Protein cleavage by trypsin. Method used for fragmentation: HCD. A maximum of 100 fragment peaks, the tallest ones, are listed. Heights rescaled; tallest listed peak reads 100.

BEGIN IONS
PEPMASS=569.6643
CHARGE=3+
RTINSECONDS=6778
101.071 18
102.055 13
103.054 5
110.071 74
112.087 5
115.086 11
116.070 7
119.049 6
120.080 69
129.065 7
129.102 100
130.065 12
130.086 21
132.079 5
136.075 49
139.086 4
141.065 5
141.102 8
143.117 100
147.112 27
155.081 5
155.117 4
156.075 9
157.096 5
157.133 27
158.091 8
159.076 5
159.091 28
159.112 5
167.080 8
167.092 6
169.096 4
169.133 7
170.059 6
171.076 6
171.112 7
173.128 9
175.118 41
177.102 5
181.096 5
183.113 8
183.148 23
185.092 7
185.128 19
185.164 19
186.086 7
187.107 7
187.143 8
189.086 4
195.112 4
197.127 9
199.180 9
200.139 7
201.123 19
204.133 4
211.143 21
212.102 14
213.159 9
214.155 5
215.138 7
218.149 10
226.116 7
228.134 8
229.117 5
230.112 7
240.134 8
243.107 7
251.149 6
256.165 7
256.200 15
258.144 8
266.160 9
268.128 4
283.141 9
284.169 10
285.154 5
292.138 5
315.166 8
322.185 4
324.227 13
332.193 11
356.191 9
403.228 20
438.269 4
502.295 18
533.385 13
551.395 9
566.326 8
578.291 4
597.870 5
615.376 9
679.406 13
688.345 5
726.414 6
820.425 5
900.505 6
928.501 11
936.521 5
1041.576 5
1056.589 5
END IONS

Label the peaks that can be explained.
immonium Q 101.071, y1-18 129.102, y1-17 130.086, y1 147.112, a2 183.148, y2-18 200.139, y2-17 201.123, b2 211.143, y2 218.149, y3-17 315.166, b3 324.227, y3 332.193, y4 403.228, y5 502.295, y6 615.376, b6 679.406, y7-17 726.414

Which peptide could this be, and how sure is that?
LPILNQPSTQIVANAK
Certainty: 99%

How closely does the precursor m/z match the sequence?
The calculated value is m/z 569.6648, and the resulting error is -0.9 ppm.

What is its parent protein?
Perilipin-2 (PLIN2, Q99541), residues 94 to 109.